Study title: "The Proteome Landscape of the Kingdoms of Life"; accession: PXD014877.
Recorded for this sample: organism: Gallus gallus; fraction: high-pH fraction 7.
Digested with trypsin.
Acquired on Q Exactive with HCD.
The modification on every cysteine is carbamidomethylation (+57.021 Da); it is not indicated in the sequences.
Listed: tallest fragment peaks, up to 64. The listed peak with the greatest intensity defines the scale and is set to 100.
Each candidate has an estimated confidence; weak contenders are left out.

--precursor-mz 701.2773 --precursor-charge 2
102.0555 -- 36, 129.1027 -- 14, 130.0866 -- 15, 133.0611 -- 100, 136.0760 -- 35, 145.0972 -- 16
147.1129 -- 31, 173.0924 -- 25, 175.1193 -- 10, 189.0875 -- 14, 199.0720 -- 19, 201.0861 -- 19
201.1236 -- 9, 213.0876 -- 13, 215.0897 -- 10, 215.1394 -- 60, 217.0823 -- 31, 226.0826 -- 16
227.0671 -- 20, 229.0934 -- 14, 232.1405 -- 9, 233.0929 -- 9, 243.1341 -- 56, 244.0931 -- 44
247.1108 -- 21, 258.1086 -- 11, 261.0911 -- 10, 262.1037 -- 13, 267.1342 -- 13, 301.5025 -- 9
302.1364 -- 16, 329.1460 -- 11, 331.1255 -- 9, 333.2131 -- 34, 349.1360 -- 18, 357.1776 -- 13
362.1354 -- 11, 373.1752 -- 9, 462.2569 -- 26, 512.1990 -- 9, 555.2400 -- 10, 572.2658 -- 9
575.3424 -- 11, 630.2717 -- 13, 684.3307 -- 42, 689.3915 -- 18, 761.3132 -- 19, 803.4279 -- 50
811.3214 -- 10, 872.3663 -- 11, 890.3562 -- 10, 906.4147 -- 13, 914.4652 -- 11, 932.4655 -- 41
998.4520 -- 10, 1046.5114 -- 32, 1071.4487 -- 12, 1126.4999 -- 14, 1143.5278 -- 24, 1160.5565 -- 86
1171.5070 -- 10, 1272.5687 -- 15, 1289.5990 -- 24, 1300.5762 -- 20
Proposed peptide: TAEAEQMEYSEN
Assignment confidence: 0.99
PTMs: none; Chemical formula: C56H84N14O26S; Monoisotopic mass: 1400.5402 Da; Precursor mass error: -0.1 ppm; Cleavages seen: 9 of 11; Protein's organism: Gallus gallus; Neutral mass: 1400.540 Da; Peptide ends: one end was not made by the enzyme; Order not fixed by the main ion series: T1-A2, E5-Q6
Peak labels:
mz,ion
133.06,y1
262.10,y2
349.14,y3
512.20,y4
173.09,b2
302.14,b3
373.18,b4
630.27,b6
761.31,b7
890.36,b8
244.09,y2-H2O
331.13,y3-H2O
145.10,a2
329.15,AEQ internal
102.06,imm(E)
136.08,imm(Y)